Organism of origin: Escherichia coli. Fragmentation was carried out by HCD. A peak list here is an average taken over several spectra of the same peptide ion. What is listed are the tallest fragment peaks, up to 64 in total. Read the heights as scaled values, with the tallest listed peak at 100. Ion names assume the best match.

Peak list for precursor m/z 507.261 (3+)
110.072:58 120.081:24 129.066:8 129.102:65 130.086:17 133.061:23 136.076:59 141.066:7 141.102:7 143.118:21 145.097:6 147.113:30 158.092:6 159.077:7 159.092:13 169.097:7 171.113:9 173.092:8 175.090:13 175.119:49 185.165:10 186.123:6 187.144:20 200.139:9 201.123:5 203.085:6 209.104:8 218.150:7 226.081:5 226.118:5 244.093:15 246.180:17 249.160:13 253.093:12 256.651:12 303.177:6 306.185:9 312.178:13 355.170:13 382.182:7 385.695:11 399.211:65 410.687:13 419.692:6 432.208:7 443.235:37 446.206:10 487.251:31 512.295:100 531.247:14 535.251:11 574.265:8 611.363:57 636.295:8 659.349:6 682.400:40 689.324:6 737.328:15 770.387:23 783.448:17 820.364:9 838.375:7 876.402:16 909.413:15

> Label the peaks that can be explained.
imm. H = 110.072; int. AG = 129.066; imm. Y = 136.076; int. AV-28 = 143.118; int. TA-28 = 145.097; y1-17 = 158.092; int. AV = 171.113; int. TA = 173.092; a2 = 175.090; y1 = 175.119; int. AK = 200.139; int. IS = 201.123; b2 = 203.085; int. DAG = 244.093; y4(2+) = 256.651; y5(2+) = 306.185; y2 = 312.178; y3-17 = 382.182; y3 = 399.211; b8-18(2+) = 410.687; b8(2+) = 419.692; b4 = 446.206; y4 = 512.295; b6 = 574.265; y5 = 611.363; y12(2+) = 659.349; y6 = 682.400; b7 = 737.328; y7 = 783.448; b8-18 = 820.364; b8 = 838.375; b9 = 909.413

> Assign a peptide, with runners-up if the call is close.
MAKDAGYTAVISHR
Confidence in the match: very high